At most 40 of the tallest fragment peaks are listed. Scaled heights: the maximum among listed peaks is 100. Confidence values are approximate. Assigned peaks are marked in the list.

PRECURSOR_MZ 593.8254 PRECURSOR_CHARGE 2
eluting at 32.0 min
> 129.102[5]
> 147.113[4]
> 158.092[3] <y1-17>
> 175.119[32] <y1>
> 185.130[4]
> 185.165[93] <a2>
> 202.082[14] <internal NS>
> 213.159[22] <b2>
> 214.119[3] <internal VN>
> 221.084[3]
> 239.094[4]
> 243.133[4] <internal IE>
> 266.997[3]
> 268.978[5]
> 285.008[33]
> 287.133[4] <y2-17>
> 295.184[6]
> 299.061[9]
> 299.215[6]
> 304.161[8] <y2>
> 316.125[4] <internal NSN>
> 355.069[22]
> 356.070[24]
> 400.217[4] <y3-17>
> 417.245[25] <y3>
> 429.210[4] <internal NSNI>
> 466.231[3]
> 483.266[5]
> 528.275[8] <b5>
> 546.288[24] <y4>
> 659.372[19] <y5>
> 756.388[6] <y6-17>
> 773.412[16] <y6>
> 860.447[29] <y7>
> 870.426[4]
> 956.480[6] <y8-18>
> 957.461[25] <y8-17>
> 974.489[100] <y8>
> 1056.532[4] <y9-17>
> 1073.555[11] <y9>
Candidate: IVNSNIEIER - almost certain, 99%
Theoretical neutral mass: 1185.6354 Da
Precursor error: +0.8 ppm
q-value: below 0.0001
Organism: Priestia megaterium
Neutral mass: 1185.636 Da

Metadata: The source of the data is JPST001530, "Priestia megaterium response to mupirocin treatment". Sample source (organism): Priestia megaterium NBRC 15308 = ATCC 14581. Sample details: strain: NBRC 15308 (ATCC 14581). enzyme=trypsin. Which instrument? Q Exactive.